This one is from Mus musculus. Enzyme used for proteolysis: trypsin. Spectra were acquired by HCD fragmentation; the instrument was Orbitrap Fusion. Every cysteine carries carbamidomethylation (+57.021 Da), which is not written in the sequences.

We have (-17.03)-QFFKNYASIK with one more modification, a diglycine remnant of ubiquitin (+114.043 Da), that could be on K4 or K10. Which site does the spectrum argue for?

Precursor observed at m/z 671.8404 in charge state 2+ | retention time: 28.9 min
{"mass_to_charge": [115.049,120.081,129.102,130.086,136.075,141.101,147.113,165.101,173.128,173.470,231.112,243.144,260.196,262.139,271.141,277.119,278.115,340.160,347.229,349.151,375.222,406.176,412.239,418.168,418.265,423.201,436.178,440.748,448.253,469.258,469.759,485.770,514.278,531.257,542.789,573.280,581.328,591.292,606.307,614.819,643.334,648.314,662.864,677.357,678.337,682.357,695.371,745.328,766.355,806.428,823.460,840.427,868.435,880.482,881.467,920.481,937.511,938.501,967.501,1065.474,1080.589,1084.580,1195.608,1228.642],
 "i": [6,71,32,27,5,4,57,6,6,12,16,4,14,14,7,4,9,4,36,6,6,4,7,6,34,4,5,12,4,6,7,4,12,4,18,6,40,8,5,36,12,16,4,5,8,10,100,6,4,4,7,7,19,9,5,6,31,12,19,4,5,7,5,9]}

Site assignment: K4 ((-17.03)-QFFK(+114.04)NYASIK). When tested against y1 at 147.113, y3 at 347.229 and y5 at 581.328, the placement at K4 holds and the placement at K10 does not.

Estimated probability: 99%
Fragment matches: 695.371 = y6, 120.081 = immonium F, 147.113 = y1, 581.328 = y5, 347.229 = y3, 418.265 = y4, 129.102 = y1-H2O, 937.511 = y7, 130.086 = y1-NH3, 542.789 = y8 2+, 231.112 = a2, 648.314 = b4, 260.196 = y2, 278.115 = internal NY, 591.292 = internal K(+114.04)NYA, 469.759 = y7 2+ isotope, 1084.580 = y8, 920.481 = y7-NH3, 745.328 = b5-NH3, 349.151 = internal NYA, 469.258 = y7 2+, 677.357 = y6-H2O, 136.075 = immonium Y, 1065.474 = b8-H2O, 406.176 = b3